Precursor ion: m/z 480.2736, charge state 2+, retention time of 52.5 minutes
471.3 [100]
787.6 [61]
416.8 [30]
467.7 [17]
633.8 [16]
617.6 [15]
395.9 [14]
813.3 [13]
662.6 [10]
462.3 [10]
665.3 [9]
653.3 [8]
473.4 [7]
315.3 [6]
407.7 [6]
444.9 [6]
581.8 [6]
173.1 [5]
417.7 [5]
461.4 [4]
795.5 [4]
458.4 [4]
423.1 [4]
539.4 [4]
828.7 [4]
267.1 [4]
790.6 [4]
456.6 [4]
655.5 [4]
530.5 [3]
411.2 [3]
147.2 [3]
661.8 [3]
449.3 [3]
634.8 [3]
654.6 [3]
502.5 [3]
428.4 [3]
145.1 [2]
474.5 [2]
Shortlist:
1) ATGLDELIK	high
Mods: none
Molecular formula: C42H74N10O15
Calculated mass: 958.5335 Da
Share of listed intensity explained: 54%
Source protein: Imidazole glycerol phosphate synthase subunit HisH (hisH, Q8A7Z4)
Location: 59-67
Species: Bacteroides thetaiotaomicron
Order taken from the database: G3-L4, E6-I8
Labelled peaks:
m/z 471.3: parent-H2O²⁺
m/z 787.6: y7
m/z 617.6: y5
m/z 813.3: b8
m/z 315.3: a4
m/z 444.9: y8²⁺
m/z 173.1: b2
m/z 795.5: b8-H2O
m/z 458.4: b5
m/z 147.2: y1
m/z 502.5: y4
m/z 145.1: a2

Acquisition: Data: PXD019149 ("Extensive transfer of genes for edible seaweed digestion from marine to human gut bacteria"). The material is from Bacteroides thetaiotaomicron. Recorded for this sample: strain: 3731. Protease used: trypsin. Tandem mass spectra were obtained on LTQ Orbitrap Classic by means of CID fragmentation. The fragment scans are low resolution (about ±0.5 m/z).